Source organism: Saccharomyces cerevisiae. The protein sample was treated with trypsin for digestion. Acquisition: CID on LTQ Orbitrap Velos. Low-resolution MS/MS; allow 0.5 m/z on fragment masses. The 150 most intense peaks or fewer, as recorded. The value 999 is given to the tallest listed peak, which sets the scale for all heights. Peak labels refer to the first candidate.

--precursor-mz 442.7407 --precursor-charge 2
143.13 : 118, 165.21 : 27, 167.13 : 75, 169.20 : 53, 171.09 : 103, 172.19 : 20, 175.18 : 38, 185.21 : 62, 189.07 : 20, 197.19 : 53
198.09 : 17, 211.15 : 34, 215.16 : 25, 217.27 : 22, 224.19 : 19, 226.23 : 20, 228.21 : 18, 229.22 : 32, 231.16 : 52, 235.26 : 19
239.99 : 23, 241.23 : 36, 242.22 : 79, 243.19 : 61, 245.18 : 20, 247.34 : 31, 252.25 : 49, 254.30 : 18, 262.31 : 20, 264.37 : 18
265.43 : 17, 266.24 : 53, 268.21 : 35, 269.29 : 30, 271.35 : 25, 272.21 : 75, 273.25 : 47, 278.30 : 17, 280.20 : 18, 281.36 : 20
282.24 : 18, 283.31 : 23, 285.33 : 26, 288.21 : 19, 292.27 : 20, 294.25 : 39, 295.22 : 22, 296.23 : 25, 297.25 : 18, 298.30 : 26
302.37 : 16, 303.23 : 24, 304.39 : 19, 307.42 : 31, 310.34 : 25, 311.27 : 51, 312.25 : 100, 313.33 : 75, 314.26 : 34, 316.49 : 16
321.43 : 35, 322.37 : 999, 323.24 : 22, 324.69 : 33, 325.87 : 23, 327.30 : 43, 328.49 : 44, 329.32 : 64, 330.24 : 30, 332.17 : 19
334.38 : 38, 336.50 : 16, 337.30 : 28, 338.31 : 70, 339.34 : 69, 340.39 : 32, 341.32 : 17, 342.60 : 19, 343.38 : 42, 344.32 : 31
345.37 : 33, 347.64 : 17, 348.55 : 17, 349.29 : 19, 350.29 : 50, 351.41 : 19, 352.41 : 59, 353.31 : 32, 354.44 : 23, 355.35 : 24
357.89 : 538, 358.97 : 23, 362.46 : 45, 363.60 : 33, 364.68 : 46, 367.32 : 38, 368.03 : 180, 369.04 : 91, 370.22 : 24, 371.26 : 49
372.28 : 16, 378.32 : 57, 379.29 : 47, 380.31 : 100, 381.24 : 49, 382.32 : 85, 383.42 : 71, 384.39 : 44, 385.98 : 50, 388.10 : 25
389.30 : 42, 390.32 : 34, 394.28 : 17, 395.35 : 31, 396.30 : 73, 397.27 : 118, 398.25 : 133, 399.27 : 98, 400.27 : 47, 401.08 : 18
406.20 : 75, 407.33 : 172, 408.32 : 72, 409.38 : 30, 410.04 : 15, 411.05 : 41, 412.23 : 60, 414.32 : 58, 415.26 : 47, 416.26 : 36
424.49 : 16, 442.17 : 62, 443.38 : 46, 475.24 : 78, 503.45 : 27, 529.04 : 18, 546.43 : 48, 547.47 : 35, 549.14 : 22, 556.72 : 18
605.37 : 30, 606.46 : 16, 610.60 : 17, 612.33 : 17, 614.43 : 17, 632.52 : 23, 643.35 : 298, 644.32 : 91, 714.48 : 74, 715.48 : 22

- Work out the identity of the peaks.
  y(1) 175.18; y(2) 312.25; y(3) 475.24; y(5) 643.35; y(5)++ 322.37; y(6)++ 357.89; b(2) 171.09; b(3) 242.22; a(2) 143.13; a(5) 382.32; y(5) M+1 644.32

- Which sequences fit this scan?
  GLAPAYHR (0.99)

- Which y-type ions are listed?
  y1, y2, y3, y5 and y6.

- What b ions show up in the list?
  b2 and b3.

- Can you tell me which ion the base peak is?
  m/z 322.37 = y(5)++; the last 5 residues (PAYHR), charge 2+.

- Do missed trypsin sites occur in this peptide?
  None.